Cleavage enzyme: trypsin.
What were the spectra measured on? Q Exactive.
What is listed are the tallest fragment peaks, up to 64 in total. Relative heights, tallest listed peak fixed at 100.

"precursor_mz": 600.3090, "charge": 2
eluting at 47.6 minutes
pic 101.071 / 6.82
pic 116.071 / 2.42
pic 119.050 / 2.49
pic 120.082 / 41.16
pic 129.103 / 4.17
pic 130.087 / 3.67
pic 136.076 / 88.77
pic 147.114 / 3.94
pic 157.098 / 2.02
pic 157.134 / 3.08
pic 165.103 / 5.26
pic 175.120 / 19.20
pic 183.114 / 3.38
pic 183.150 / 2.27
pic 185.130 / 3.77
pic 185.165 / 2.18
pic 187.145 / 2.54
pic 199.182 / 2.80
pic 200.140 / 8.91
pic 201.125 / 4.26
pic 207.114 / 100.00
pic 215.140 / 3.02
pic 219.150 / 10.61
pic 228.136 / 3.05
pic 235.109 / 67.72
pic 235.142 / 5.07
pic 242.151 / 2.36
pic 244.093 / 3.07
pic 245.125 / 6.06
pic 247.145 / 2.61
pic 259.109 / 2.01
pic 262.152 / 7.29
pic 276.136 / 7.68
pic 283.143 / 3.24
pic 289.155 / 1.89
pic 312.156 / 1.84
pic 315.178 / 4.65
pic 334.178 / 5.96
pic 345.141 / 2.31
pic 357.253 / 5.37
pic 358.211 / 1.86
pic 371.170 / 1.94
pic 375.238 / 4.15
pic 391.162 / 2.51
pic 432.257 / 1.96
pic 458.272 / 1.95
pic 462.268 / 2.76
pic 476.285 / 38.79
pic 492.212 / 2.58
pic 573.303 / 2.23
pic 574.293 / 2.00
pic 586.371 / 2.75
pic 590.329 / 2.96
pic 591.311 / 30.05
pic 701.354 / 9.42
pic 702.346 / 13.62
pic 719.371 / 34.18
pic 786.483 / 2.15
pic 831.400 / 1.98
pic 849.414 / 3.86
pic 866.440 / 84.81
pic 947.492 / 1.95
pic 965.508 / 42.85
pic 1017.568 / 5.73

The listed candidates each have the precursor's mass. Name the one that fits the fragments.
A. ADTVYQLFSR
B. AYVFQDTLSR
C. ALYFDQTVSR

Answer: B (AYVFQDTLSR). Matched b and y ions stand at 2 for A, 10 for B and 5 for C.

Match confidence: confident, 99%
Fragment assignments: 175.120 is y(1), 262.152 is y(2), 375.238 is y(3), 476.285 is y(4), 591.311 is y(5), 719.371 is y(6), 866.440 is y(7), 965.508 is y(8), 235.109 is b(2), 334.178 is b(3), 245.125 is y(2)-NH3, 358.211 is y(3)-NH3, 458.272 is y(4)-H2O, 573.303 is y(5)-H2O, 701.354 is y(6)-H2O, 702.346 is y(6)-NH3, 849.414 is y(7)-NH3, 947.492 is y(8)-H2O, 207.114 is a(2), 183.114 is internal-LS-H2O, 187.145 is internal-TL-CO, 201.125 is internal-LS, 215.140 is internal-TL, 219.150 is internal-VF-CO, 244.093 is internal-QD, 247.145 is internal-VF, 276.136 is internal-FQ, 345.141 is internal-QDT, 391.162 is internal-FQD, 492.212 is internal-FQDT, 101.071 is immonium Q, 120.082 is immonium F, 136.076 is immonium Y